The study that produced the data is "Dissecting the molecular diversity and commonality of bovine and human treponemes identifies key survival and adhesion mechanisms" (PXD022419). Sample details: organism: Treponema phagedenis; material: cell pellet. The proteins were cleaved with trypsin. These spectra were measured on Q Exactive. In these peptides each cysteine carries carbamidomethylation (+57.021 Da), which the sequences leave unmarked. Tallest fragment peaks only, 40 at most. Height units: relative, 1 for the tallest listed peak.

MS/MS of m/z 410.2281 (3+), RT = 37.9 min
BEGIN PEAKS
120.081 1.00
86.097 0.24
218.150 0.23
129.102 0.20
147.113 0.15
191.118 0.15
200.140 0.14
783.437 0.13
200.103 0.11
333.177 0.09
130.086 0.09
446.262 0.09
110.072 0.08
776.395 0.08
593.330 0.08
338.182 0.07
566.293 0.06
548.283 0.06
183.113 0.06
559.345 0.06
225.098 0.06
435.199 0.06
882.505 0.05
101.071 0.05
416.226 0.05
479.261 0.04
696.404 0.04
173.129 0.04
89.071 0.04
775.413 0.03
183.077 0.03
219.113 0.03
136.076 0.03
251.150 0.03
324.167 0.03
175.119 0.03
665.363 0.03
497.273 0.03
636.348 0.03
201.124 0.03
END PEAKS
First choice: FAQVSHLIDAK
Reliability: 0.99
Modified residues: none
Theoretical neutral mass: 1227.6612 Da
Precursor error: +1.1 ppm
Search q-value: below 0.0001
Stretches of unproven order: F1-A2
Fragment ions: 147.113 [y_1] | 218.150 [y_2] | 333.177 [y_3] | 446.262 [y_4] | 559.345 [y_5] | 696.404 [y_6] | 783.437 [y_7] | 882.505 [y_8] | 219.113 [b_2] | 129.102 [y_1-H2O] | 130.086 [y_1-NH3] | 200.140 [y_2-H2O] | 201.124 [y_2-NH3] | 497.273 [y_9-NH3++] | 191.118 [a_2] | 200.103 [internal-AQ] | 225.098 [internal-SH] | 251.150 [internal-HL] | 324.167 [internal-VSH] | 338.182 [internal-SHL] | 479.261 [internal-HLID] | 86.097 [imm(L/I)] | 101.071 [imm(Q)] | 110.072 [imm(H)] | 120.081 [imm(F)]